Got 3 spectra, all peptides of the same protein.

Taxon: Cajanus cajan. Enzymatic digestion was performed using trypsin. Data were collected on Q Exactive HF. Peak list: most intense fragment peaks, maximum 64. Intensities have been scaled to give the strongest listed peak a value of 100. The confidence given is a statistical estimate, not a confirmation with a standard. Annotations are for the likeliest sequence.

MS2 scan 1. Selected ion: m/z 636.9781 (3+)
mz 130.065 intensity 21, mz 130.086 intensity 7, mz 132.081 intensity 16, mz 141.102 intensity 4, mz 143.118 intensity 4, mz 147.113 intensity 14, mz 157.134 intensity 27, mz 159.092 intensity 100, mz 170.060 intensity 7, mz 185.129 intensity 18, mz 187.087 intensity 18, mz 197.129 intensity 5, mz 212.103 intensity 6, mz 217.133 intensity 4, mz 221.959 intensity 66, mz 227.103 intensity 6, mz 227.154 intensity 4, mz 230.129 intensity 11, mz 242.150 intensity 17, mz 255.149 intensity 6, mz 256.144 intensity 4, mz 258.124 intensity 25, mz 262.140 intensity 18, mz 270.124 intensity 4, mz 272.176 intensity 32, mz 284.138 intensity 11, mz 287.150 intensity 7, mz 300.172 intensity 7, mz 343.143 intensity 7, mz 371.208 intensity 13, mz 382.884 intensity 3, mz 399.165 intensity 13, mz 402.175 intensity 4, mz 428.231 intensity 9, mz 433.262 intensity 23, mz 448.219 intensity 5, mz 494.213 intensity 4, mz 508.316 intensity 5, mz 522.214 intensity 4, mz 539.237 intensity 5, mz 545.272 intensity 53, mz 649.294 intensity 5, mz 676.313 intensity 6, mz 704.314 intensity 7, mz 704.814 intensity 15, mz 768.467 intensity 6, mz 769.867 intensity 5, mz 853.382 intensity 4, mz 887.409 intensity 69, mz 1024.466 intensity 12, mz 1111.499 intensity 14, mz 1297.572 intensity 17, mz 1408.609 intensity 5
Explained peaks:
147.113: y1+
262.140: y2+
448.219: y3+
545.272: y4+
676.313: y5+
887.409: y7+
1024.466: y8+
1111.499: y9+
1297.572: y10+
649.294: y10++
769.867: y12++
185.129: b2+
371.208: b3+
130.086: y1-NH3+
1408.609: y11-NH3+
704.314: y11-H2O++
704.814: y11-NH3++
157.134: a2+
212.103: int. PN
230.129: int. AW-CO
242.150: int. IQ
256.144: int. PW-CO
258.124: int. AW
272.176: int. WI-CO
284.138: int. PW
300.172: int. WI
343.143: int. PNM
399.165: int. PWD
402.175: int. QWS
428.231: int. WIQ
539.237: int. QWSH
159.092: immonium W
First choice: IAWIQWSHPNMPWDK
Assignment confidence: 99%

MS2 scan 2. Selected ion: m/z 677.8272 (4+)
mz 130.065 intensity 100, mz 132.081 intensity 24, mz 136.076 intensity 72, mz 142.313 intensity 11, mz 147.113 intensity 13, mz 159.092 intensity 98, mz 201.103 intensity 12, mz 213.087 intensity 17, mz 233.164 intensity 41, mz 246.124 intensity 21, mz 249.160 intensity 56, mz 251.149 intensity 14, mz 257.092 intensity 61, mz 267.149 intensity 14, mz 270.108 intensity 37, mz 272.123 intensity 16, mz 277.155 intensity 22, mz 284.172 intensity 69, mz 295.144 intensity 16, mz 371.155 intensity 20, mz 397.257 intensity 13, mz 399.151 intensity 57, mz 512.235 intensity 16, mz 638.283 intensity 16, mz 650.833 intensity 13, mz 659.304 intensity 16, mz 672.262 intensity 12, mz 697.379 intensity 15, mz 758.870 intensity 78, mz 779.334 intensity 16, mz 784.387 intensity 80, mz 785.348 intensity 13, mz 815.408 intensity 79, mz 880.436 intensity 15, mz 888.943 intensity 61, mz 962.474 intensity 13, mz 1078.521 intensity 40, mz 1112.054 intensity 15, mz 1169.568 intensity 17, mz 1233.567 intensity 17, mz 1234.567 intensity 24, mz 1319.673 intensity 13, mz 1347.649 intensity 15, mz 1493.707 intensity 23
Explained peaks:
147.113: y1+
284.172: y2+
397.257: y3+
697.379: y5+
650.833: y10++
758.870: y12++
815.408: y13++
888.943: y14++
962.474: y15++
1112.054: y18++
1169.568: y19++
672.262: b6+
785.348: b7+
880.436: y14-NH3++
246.124: a2+
270.108: int. PDG
399.151: int. PDGE
512.235: int. PDGEL
659.304: int. PDGELF
159.092: immonium W
First choice: WSPDGELFFITDRENGFWNLHK
Assignment confidence: 99%

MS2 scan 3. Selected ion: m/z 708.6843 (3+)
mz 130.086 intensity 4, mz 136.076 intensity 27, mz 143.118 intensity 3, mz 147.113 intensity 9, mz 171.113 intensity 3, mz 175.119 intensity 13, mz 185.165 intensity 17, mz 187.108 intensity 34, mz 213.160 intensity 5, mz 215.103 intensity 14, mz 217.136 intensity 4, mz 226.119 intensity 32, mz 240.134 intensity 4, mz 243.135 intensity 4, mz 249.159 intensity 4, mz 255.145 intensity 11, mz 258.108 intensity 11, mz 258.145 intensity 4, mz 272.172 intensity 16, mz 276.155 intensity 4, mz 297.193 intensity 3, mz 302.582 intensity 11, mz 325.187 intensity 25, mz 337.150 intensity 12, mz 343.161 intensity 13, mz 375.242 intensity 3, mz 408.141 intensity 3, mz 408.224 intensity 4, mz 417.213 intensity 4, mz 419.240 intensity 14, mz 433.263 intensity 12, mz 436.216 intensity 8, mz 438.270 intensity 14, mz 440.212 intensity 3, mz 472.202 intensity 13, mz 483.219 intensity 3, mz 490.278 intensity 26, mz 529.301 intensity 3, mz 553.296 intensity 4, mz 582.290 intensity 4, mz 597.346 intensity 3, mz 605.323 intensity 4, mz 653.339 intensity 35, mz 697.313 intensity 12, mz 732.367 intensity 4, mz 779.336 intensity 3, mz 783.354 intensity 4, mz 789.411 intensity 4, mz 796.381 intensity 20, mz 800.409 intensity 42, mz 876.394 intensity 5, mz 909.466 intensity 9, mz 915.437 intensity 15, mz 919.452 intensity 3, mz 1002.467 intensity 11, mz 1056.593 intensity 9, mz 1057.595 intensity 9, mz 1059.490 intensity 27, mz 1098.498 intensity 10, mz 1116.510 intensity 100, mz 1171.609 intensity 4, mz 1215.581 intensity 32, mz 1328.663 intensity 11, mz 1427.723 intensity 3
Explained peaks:
175.119: y1+
272.172: y2+
419.240: y3+
490.278: y4+
653.339: y5+
800.409: y6+
915.437: y7+
1002.467: y8+
1059.490: y9+
1116.510: y10+
1215.581: y11+
1328.663: y12+
1427.723: y13+
215.103: b2+
343.161: b3+
472.202: b4+
697.313: b6+
796.381: b7+
909.466: b8+
255.145: y2-NH3+
1098.498: y10-H2O+
187.108: a2+
185.165: int. VL-CO
213.160: int. VL
226.119: int. PQ
258.108: int. QE
325.187: int. PQV
438.270: int. PQVL
483.219: int. QEPQ
136.076: immonium Y
First choice: DVQEPQVLVGGSDFYAFPR
Assignment confidence: 99%

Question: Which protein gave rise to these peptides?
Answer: Dipeptidyl peptidase family member 6 (KK1_025964, A0A151SBS0).

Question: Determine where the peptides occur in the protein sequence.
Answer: DVQEPQVLVGGSDFYAFPR (232-250), IAWIQWSHPNMPWDK (258-272), WSPDGELFFITDRENGFWNLHK (308-329).

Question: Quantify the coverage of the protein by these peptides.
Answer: Residues covered: 56; residues in the protein: 733; coverage: 8%.